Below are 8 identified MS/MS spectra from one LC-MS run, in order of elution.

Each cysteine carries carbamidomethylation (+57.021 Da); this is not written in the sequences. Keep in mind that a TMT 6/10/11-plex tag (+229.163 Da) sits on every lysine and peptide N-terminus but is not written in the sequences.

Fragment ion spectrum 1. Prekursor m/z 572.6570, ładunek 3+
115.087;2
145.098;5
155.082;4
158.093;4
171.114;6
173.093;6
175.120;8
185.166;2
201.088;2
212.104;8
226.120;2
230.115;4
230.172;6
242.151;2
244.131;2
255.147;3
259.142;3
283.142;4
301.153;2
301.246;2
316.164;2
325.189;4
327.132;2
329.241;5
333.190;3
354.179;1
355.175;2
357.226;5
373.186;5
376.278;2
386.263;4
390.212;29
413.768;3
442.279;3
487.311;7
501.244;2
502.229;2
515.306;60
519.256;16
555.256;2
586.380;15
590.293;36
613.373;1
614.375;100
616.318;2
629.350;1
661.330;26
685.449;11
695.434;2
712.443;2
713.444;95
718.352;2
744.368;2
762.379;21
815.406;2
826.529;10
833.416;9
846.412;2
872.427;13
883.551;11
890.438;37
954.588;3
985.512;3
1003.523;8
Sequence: VGEVVIGATAAEGGTR, confident, 99%
Annotated peaks:
115.087;2 none
145.098;5 internal-AT-CO
155.082;4 internal-AT-H2O
158.093;4 y1-NH3
171.114;6 internal-IG
173.093;6 internal-AT
175.120;8 y1
185.166;2 none
201.088;2 internal-AE
212.104;8 internal-GAT-H2O
226.120;2 internal-ATA-H2O
230.115;4 internal-GAT
230.172;6 cleaved tag
242.151;2 internal-IGA
244.131;2 internal-ATA
255.147;3 none
259.142;3 y2-NH3
283.142;4 none
301.153;2 internal-GATA
301.246;2 a1
316.164;2 y3-NH3
325.189;4 none
327.132;2 none
329.241;5 b1
333.190;3 y3
354.179;1 none
355.175;2 none
357.226;5 none
373.186;5 y4-NH3
376.278;2 none
386.263;4 b2
390.212;29 y4
413.768;3 none
442.279;3 none
487.311;7 a3
501.244;2 y5-H2O
502.229;2 y5-NH3
515.306;60 b3
519.256;16 y5
555.256;2 none
586.380;15 a4
590.293;36 y6
613.373;1 none
614.375;100 b4
616.318;2 none
629.350;1 none
661.330;26 y7
685.449;11 a5
695.434;2 b5-H2O
712.443;2 none
713.444;95 b5
718.352;2 none
744.368;2 y8-H2O
762.379;21 y8
815.406;2 y9-H2O
826.529;10 b6
833.416;9 y9
846.412;2 none
872.427;13 y10-H2O
883.551;11 b7
890.438;37 y10
954.588;3 b8
985.512;3 y11-H2O
1003.523;8 y11

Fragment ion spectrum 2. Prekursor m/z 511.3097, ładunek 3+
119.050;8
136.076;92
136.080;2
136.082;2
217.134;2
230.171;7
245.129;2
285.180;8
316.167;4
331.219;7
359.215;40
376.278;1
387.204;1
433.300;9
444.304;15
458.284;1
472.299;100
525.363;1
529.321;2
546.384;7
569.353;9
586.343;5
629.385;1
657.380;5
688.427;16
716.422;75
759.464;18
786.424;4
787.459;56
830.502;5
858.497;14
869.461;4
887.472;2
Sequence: DLAGAETVLGK, fairly confident, 90%
Annotated peaks:
119.050;8 none
136.076;92 none
136.080;2 none
136.082;2 none
217.134;2 none
230.171;7 cleaved tag
245.129;2 none
285.180;8 none
316.167;4 none
331.219;7 none
359.215;40 none
376.278;1 y1
387.204;1 none
433.300;9 y2
444.304;15 none
458.284;1 b2
472.299;100 none
525.363;1 none
529.321;2 b3
546.384;7 y3
569.353;9 none
586.343;5 b4
629.385;1 a5
657.380;5 b5
688.427;16 none
716.422;75 none
759.464;18 none
786.424;4 b6
787.459;56 none
830.502;5 none
858.497;14 none
869.461;4 b7-H2O
887.472;2 b7

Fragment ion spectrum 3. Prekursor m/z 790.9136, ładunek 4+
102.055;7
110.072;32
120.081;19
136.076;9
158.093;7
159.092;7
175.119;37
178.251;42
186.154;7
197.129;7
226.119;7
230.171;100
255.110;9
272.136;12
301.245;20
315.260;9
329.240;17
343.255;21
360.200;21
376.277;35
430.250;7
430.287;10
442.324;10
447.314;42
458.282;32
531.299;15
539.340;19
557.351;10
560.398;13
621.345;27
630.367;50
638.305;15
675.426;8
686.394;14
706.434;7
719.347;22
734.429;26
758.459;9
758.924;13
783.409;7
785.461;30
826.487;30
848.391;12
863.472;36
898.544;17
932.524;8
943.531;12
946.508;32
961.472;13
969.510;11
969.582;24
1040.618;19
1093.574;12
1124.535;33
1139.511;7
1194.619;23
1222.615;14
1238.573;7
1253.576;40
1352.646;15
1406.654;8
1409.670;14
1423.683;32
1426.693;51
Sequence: EATVPVIETGTGVCHAYVDGEADLAK, fairly confident, 90%
Annotated peaks:
102.055;7 E immonium
110.072;32 H immonium
120.081;19 none
136.076;9 Y immonium
158.093;7 none
159.092;7 none
175.119;37 none
178.251;42 none
186.154;7 none
197.129;7 none
226.119;7 none
230.171;100 cleaved tag
255.110;9 none
272.136;12 none
301.245;20 none
315.260;9 none
329.240;17 none
343.255;21 none
360.200;21 none
376.277;35 y1
430.250;7 b2
430.287;10 y2-NH3
442.324;10 none
447.314;42 y2
458.282;32 none
531.299;15 b3
539.340;19 none
557.351;10 none
560.398;13 y3
621.345;27 none
630.367;50 b4
638.305;15 none
675.426;8 y4
686.394;14 none
706.434;7 none
719.347;22 none
734.429;26 none
758.459;9 none
758.924;13 none
783.409;7 none
785.461;30 none
826.487;30 b6
848.391;12 none
863.472;36 none
898.544;17 none
932.524;8 y7
943.531;12 none
946.508;32 none
961.472;13 none
969.510;11 none
969.582;24 none
1040.618;19 none
1093.574;12 none
1124.535;33 none
1139.511;7 none
1194.619;23 none
1222.615;14 none
1238.573;7 none
1253.576;40 none
1352.646;15 none
1406.654;8 none
1409.670;14 none
1423.683;32 none
1426.693;51 none
Looks chimeric with: LVDEVIAAHPQSVEDYK/3 at m/z 791.11, with 442.324 [b2]; 539.340 [y2]; 557.351 [b3]; 686.394 [b4]; 783.409 [y4]; 785.461 [b5]; 898.544 [b6]; 969.510 [y6]; 969.582 [b7]; 1040.618 [b8]; 1194.619 [y8]

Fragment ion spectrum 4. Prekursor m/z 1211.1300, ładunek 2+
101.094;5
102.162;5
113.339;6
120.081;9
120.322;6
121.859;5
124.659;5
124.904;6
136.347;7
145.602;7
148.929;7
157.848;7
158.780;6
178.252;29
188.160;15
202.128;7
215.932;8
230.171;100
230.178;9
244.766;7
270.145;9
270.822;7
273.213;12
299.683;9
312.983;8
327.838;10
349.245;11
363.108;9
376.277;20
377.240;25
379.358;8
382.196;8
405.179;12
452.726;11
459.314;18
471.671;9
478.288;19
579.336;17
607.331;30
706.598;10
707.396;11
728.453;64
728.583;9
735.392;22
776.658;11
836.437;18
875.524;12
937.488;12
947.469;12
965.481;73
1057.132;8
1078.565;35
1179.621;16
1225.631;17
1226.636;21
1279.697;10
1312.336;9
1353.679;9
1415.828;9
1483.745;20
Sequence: FTEQTELFQEFPTAM(ox)K, confident, 99%
Annotated peaks:
101.094;5 none
102.162;5 none
113.339;6 none
120.081;9 F immonium
120.322;6 none
121.859;5 none
124.659;5 none
124.904;6 none
136.347;7 none
145.602;7 none
148.929;7 none
157.848;7 none
158.780;6 none
178.252;29 none
188.160;15 none
202.128;7 none
215.932;8 none
230.171;100 cleaved tag
230.178;9 none
244.766;7 none
270.145;9 internal-PTA
270.822;7 none
273.213;12 none
299.683;9 none
312.983;8 none
327.838;10 none
349.245;11 a1
363.108;9 none
376.277;20 y1
377.240;25 b1
379.358;8 none
382.196;8 none
405.179;12 internal-FQE
452.726;11 none
459.314;18 y2-CH4SO
471.671;9 none
478.288;19 b2
579.336;17 a3
607.331;30 b3
706.598;10 none
707.396;11 a4
728.453;64 y5-CH4SO
728.583;9 none
735.392;22 b4
776.658;11 none
836.437;18 b5
875.524;12 y6-CH4SO
937.488;12 a6
947.469;12 b6-H2O
965.481;73 b6
1057.132;8 none
1078.565;35 b7
1179.621;16 none
1225.631;17 b8
1226.636;21 b8 13C
1279.697;10 y9-CH4SO
1312.336;9 none
1353.679;9 none
1415.828;9 none
1483.745;20 none

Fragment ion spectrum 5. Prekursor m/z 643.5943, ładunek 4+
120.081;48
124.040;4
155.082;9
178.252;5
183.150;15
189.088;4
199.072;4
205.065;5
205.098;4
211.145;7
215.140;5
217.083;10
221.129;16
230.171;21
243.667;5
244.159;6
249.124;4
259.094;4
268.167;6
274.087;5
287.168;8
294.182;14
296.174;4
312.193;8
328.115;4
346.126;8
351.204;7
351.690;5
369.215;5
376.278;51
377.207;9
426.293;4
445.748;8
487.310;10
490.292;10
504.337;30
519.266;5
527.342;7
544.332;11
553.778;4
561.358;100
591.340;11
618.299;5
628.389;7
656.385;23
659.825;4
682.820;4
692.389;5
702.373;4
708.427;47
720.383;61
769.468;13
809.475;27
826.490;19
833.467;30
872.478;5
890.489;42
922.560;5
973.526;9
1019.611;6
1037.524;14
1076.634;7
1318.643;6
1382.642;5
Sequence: M(ox)ITELGM(ox)SEELGPLTFGQK, confident, 99%
Annotated peaks:
120.081;48 F immonium
124.040;4 none
155.082;9 internal-GP
178.252;5 none
183.150;15 internal-PL-CO
189.088;4 internal-SE-CO
199.072;4 internal-SE-H2O
205.065;5 internal-GM(ox)
205.098;4 internal-FG
211.145;7 internal-PL
215.140;5 internal-IT
217.083;10 internal-SE
221.129;16 internal-TF-CO
230.171;21 cleaved tag
243.667;5 none
244.159;6 y2-NH3++
249.124;4 internal-TF
259.094;4 internal-EE
268.167;6 internal-LGP
274.087;5 none
287.168;8 none
294.182;14 internal-PLT-H2O
296.174;4 none
312.193;8 internal-PLT
328.115;4 internal-SEE-H2O
346.126;8 internal-SEE
351.204;7 none
351.690;5 none
369.215;5 internal-GPLT
376.278;51 y1
377.207;9 b1
426.293;4 b2-CH4SO
445.748;8 none
487.310;10 y2-NH3
490.292;10 b2
504.337;30 y2
519.266;5 none
527.342;7 b3-CH4SO
544.332;11 y3-NH3
553.778;4 none
561.358;100 y3
591.340;11 b3
618.299;5 none
628.389;7 none
656.385;23 b4-CH4SO
659.825;4 none
682.820;4 none
692.389;5 a4
702.373;4 b4-H2O
708.427;47 y4
720.383;61 b4
769.468;13 b5-CH4SO
809.475;27 y5
826.490;19 b6-CH4SO
833.467;30 b5
872.478;5 b6-H2O
890.489;42 b6
922.560;5 y6
973.526;9 b7-CH4SO
1019.611;6 y7
1037.524;14 b7
1076.634;7 y8
1318.643;6 b10-CH4SO
1382.642;5 b10

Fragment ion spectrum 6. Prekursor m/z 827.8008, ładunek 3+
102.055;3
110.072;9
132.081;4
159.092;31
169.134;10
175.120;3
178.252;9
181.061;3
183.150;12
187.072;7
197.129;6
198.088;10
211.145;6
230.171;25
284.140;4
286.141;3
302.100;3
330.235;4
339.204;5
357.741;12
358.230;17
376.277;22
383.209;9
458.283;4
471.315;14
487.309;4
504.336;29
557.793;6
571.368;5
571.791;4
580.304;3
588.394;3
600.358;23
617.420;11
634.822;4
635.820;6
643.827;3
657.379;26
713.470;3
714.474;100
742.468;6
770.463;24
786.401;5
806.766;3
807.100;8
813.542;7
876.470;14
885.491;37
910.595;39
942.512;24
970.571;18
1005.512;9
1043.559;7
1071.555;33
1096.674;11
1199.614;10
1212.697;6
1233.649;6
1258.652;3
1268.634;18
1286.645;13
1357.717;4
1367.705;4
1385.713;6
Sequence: QIEGLDGEQSVWPVPLQK, confident, 99%
Annotated peaks:
102.055;3 E immonium
110.072;9 none
132.081;4 none
159.092;31 W immonium
169.134;10 internal-PV-CO
175.120;3 none
178.252;9 none
181.061;3 none
183.150;12 internal-PL-CO
187.072;7 internal-EG
197.129;6 internal-PV
198.088;10 none
211.145;6 internal-PL
230.171;25 cleaved tag
284.140;4 internal-WP
286.141;3 internal-GLD
302.100;3 internal-DGE
330.235;4 a1
339.204;5 internal-PLQ
357.741;12 y4++
358.230;17 b1
376.277;22 y1
383.209;9 internal-VWP
458.283;4 none
471.315;14 b2
487.309;4 y2-NH3
504.336;29 y2
557.793;6 none
571.368;5 none
571.791;4 none
580.304;3 none
588.394;3 none
600.358;23 b3
617.420;11 y3
634.822;4 none
635.820;6 none
643.827;3 none
657.379;26 b4
713.470;3 none
714.474;100 y4
742.468;6 a5
770.463;24 b5
786.401;5 none
806.766;3 none
807.100;8 none
813.542;7 y5
876.470;14 none
885.491;37 b6
910.595;39 y6
942.512;24 b7
970.571;18 none
1005.512;9 none
1043.559;7 a8
1071.555;33 b8
1096.674;11 y7
1199.614;10 b9
1212.697;6 none
1233.649;6 none
1258.652;3 a10
1268.634;18 b10-H2O
1286.645;13 b10
1357.717;4 a11
1367.705;4 b11-H2O
1385.713;6 b11

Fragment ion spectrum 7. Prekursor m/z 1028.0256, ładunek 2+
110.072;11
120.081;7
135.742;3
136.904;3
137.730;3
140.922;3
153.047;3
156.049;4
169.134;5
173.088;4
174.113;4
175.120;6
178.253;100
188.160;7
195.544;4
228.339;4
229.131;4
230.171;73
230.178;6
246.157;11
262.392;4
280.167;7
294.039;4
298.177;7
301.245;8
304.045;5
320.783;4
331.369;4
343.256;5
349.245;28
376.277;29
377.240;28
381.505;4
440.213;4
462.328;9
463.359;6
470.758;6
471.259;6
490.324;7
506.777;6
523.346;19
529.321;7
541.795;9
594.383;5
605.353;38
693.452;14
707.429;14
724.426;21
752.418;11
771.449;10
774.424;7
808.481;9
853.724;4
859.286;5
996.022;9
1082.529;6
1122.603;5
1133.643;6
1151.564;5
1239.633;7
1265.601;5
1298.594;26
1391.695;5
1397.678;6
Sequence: FIDFM(ox)CSTDVAFK, confident, 99%
Annotated peaks:
110.072;11 none
120.081;7 F immonium
135.742;3 none
136.904;3 none
137.730;3 none
140.922;3 none
153.047;3 none
156.049;4 none
169.134;5 none
173.088;4 none
174.113;4 none
175.120;6 none
178.253;100 none
188.160;7 none
195.544;4 none
228.339;4 none
229.131;4 none
230.171;73 cleaved tag
230.178;6 none
246.157;11 none
262.392;4 none
280.167;7 none
294.039;4 none
298.177;7 none
301.245;8 none
304.045;5 none
320.783;4 none
331.369;4 none
343.256;5 none
349.245;28 a1
376.277;29 y1
377.240;28 b1
381.505;4 none
440.213;4 none
462.328;9 a2
463.359;6 none
470.758;6 none
471.259;6 none
490.324;7 b2
506.777;6 none
523.346;19 y2
529.321;7 none
541.795;9 none
594.383;5 y3
605.353;38 b3
693.452;14 y4
707.429;14 none
724.426;21 a4
752.418;11 b4
771.449;10 none
774.424;7 none
808.481;9 y5
853.724;4 none
859.286;5 none
996.022;9 precursor-CH4SO++
1082.529;6 b7-CH4SO
1122.603;5 none
1133.643;6 none
1151.564;5 none
1239.633;7 y9-CH4SO
1265.601;5 none
1298.594;26 b9-CH4SO
1391.695;5 none
1397.678;6 none

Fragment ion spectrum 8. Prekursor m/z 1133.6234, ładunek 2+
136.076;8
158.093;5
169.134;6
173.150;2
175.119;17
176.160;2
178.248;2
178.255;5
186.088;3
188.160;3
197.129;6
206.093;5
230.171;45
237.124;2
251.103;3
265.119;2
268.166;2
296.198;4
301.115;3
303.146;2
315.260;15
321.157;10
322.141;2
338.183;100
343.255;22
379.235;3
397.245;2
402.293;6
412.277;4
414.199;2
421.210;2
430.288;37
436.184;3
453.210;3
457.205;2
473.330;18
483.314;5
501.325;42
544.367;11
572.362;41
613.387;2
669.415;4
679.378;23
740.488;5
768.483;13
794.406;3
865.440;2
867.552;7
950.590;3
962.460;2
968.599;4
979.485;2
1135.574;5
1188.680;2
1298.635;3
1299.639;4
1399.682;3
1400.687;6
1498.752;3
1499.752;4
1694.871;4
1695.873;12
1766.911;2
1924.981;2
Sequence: LSAAPVVTYGVNADLLDYR, confident, 99%
Annotated peaks:
136.076;8 Y immonium
158.093;5 y1-NH3
169.134;6 internal-PV-CO
173.150;2 none
175.119;17 y1
176.160;2 none
178.248;2 none
178.255;5 none
186.088;3 internal-NA
188.160;3 none
197.129;6 internal-PV
206.093;5 none
230.171;45 cleaved tag
237.124;2 internal-TY-CO
251.103;3 none
265.119;2 internal-TY
268.166;2 internal-APV
296.198;4 internal-PVV
301.115;3 internal-NAD
303.146;2 none
315.260;15 a1
321.157;10 y2-NH3
322.141;2 internal-TYG
338.183;100 y2
343.255;22 b1
379.235;3 none
397.245;2 internal-PVVT
402.293;6 a2
412.277;4 b2-H2O
414.199;2 internal-NADL
421.210;2 internal-VTYG
430.288;37 b2
436.184;3 y3-NH3
453.210;3 y3
457.205;2 none
473.330;18 a3
483.314;5 b3-H2O
501.325;42 b3
544.367;11 a4
572.362;41 b4
613.387;2 none
669.415;4 b5
679.378;23 y5
740.488;5 a6
768.483;13 b6
794.406;3 y6
865.440;2 y7
867.552;7 b7
950.590;3 b8-H2O
962.460;2 y8-NH3
968.599;4 b8
979.485;2 y8
1135.574;5 y10
1188.680;2 b10
1298.635;3 y11
1299.639;4 y11 13C
1399.682;3 y12
1400.687;6 none
1498.752;3 y13
1499.752;4 y13 13C
1694.871;4 y15
1695.873;12 none
1766.911;2 none
1924.981;2 none

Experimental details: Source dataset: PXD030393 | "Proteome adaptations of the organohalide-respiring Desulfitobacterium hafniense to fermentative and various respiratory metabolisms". In terms of species, the sample is from Desulfitobacterium hafniense DCB-2. Experimental condition: strain: DCB-2; material: cells; extract: OFF-Gel peptide fraction; fraction: 01. The digestion used trypsin. Tandem mass spectra were obtained on Orbitrap Fusion Lumos by means of HCD fragmentation.